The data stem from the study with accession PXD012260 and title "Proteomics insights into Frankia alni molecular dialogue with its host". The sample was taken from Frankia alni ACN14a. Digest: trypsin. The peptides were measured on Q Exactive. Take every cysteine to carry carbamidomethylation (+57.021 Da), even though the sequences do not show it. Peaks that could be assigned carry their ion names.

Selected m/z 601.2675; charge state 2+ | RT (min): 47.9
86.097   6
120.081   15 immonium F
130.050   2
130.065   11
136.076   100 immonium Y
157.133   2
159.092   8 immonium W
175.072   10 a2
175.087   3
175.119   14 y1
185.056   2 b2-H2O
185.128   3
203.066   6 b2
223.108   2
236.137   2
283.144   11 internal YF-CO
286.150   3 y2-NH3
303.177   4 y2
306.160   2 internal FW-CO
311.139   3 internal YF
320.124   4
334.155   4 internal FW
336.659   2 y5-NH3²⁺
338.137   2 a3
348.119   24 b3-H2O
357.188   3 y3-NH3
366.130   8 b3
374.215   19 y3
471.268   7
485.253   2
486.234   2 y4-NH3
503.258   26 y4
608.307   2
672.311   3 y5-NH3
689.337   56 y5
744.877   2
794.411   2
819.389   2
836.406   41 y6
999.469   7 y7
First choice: DSYFWEAQR (99%)
Chemical formula: C55H72N14O17
Calculated mass: 1200.5200 Da
Matched intensity: 88%
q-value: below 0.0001
Protein: Halogenase (FRAAL4634, Q0RGW0)
Residues: 367-375
Protein's organism: Frankia alni
Precursor neutral mass: 1200.520 Da